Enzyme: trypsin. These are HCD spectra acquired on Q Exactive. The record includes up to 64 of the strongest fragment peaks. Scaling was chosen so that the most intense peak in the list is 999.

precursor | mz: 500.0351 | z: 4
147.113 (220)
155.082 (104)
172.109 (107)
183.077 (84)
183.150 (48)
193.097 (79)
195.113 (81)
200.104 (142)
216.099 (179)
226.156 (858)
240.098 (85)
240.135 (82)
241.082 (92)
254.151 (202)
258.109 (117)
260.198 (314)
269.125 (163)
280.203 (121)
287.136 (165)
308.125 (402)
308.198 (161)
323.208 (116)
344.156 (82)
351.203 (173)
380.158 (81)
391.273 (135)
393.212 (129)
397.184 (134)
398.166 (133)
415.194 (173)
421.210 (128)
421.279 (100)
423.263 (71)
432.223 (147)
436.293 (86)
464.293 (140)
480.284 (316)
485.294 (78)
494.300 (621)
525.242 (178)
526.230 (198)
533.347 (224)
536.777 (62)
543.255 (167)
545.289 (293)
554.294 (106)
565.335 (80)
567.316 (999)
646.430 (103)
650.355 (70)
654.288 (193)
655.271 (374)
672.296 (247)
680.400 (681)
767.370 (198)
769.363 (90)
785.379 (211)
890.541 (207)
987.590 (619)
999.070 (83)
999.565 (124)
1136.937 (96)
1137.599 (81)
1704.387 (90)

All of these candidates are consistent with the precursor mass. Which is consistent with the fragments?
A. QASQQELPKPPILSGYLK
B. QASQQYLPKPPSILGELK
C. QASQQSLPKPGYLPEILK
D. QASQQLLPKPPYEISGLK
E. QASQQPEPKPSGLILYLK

Pick A, QASQQELPKPPILSGYLK. In terms of matched b and y ions, the counts are 16 for A, 6 for B, 6 for C, 6 for D and 8 for E.

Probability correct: 99%
Matched peaks: 567.316 is y5 | 226.156 is internal PK | 680.400 is y6 | 494.300 is y9++ | 987.590 is y9 | 308.125 is internal SGY | 655.271 is b6-NH3 | 480.284 is y4 | 260.198 is y2 | 545.289 is b10-H2O++ | 672.296 is b6 | 533.347 is internal PKPPI | 147.113 is y1 | 785.379 is b7 | 890.541 is y8 | 767.370 is b7-H2O | 526.230 is b5-NH3 | 654.288 is b6-H2O | 216.099 is internal SQ | 525.242 is b5-H2O | 415.194 is b4 | 543.255 is b5 | 287.136 is b3 | 269.125 is b3-H2O | 308.198 is internal PPI | 200.104 is b2 | 397.184 is b4-H2O | 398.166 is b4-NH3 | 421.210 is internal LSGY | 258.109 is internal QE | 323.208 is internal PKP | 172.109 is a2 | 554.294 is b10++ | 646.430 is internal PKPPIL | 436.293 is internal LPKP | 240.098 is internal QE-H2O | 183.077 is b2-NH3 | 344.156 is internal SQQ | 195.113 is internal PP | 565.335 is internal PPILSG | 485.294 is y9-H2O++ | 423.263 is y3 | 650.355 is b12-H2O++